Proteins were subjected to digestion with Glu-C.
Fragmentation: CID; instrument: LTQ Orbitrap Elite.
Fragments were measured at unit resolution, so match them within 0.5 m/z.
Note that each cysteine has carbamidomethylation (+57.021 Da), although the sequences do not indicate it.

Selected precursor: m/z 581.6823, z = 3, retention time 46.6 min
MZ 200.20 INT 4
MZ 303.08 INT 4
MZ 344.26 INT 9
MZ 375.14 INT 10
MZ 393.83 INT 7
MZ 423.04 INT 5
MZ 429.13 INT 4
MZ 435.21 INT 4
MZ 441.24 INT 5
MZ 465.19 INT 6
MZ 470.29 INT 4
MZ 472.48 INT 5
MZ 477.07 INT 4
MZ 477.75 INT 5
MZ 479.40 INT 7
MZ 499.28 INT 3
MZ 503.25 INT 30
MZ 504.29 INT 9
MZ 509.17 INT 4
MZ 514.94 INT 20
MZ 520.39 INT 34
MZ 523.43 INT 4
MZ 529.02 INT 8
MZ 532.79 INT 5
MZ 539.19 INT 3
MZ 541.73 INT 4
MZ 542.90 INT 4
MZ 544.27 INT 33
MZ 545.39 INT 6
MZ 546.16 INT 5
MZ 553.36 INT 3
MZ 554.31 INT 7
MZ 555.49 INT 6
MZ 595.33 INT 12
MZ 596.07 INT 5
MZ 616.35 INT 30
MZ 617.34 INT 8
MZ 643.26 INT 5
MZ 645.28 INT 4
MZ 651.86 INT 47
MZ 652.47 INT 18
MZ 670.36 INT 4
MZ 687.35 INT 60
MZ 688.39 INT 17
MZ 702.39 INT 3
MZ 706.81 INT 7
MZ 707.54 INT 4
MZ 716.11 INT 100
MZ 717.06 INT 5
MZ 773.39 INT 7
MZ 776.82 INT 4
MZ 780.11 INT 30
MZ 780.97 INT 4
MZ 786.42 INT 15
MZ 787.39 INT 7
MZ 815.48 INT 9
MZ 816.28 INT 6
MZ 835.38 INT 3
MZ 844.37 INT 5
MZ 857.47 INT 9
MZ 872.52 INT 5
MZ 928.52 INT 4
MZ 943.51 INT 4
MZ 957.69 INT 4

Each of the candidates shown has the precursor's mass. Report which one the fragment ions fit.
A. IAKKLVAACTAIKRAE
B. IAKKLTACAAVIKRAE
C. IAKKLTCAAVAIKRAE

C. Count of matched b and y ions: 14 for A, 18 for B and 21 for C.

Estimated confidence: 0.99
Interpreted peaks: 344.26 (y(6)^2), 375.14 (y(3)), 441.24 (b(4)), 479.40 (b(9)^2), 503.25 (y(4)), 504.29 (y(4) iso1), 520.39 (y(14)^3 or b(10)-17^2), 544.27 (y(15)^3), 554.31 (b(5)), 595.33 (y(11)^2), 616.35 (y(5)), 617.34 (y(5) iso1), 651.86 (y(12)^2), 670.36 (y(6)-17), 687.35 (y(6)), 688.39 (y(6) iso1), 716.11 (y(13)^2), 780.11 (y(14)^2), 786.42 (y(7)), 815.48 (b(7) or y(15)^2), 857.47 (y(8)), 928.52 (y(9))